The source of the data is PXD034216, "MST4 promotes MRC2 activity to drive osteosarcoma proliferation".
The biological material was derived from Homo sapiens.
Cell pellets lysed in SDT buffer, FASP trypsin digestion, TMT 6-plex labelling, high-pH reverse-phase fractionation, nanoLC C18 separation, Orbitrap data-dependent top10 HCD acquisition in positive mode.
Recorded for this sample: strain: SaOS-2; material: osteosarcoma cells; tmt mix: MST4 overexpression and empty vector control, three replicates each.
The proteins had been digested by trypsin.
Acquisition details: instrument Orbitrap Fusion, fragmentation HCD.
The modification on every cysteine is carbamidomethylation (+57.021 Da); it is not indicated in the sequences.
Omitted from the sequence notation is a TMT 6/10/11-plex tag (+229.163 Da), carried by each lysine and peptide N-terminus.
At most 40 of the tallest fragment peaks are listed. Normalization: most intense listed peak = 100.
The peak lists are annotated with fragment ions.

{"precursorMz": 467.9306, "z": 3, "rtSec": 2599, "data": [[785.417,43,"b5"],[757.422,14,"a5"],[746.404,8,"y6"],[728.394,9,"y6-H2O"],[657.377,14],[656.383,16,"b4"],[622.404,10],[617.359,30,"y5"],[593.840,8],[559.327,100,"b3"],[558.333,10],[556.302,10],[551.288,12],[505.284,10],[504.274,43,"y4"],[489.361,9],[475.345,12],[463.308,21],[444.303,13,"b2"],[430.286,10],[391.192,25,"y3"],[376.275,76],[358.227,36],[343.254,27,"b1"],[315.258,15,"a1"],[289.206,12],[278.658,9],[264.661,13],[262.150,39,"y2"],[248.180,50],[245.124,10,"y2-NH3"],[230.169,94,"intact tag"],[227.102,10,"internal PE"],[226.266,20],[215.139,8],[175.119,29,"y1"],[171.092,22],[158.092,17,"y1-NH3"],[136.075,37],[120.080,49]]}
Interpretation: ITDPEILESR
ID confidence: confident, 99%
Not ruled out: none found
Elemental formula: C58[13C]4H105N14[15N]O21 | Backbone bonds with an ion: 9 of 9 | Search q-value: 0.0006 | From protein: 5-oxoprolinase (OPLAH, O14841) | Location: 1145-1154 | Protein's organism: Homo sapiens